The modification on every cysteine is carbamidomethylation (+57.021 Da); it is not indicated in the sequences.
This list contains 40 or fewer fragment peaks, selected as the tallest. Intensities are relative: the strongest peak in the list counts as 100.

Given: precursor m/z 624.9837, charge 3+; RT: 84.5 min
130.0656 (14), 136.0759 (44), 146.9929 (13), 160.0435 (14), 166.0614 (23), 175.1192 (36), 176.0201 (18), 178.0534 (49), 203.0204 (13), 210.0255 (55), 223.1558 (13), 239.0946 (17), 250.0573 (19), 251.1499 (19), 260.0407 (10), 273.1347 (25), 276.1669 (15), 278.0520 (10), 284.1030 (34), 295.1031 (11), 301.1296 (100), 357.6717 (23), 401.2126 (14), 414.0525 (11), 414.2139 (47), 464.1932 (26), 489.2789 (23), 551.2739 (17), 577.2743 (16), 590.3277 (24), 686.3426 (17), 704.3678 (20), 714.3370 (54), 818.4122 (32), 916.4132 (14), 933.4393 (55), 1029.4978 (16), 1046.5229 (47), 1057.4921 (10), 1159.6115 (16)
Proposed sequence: YHYIHILDNNTNVTR
Certainty: 0.99
Formula: C83H125N25O25 | Mass error: +0.8 ppm | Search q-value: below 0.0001 | Neutral mass: 1871.929 Da | Residues the ladder does not order: Y1-H2, N12-V13
Annotated peaks: y1 +R = 175.12, y2 +T = 276.17, y4 +NV = 489.28, y5 +T = 590.33, y6 +N = 704.37, y7 +N = 818.41, y8 +D = 933.44, y9 +L = 1046.52, y10 +I = 1159.61, b2 +YH = 301.13, b3 +Y = 464.19, b4 +I = 577.27, b5 +H = 714.34, b5 2+ = 357.67, b6 2+ +I = 414.21, y8-NH3 = 916.41, y9-NH3 = 1029.50, a2 = 273.13, a5 = 686.34, int. IH-CO = 223.16, int. IH = 251.15, int. HYIH = 551.27, Imm-Y = 136.08

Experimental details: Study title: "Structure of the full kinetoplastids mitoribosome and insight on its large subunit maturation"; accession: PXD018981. The study's record names Leishmania tarentolae and Trypanosoma cruzi cruzi. The proteins were cleaved with trypsin. Instrument used: Q Exactive. Fragmentation used: HCD.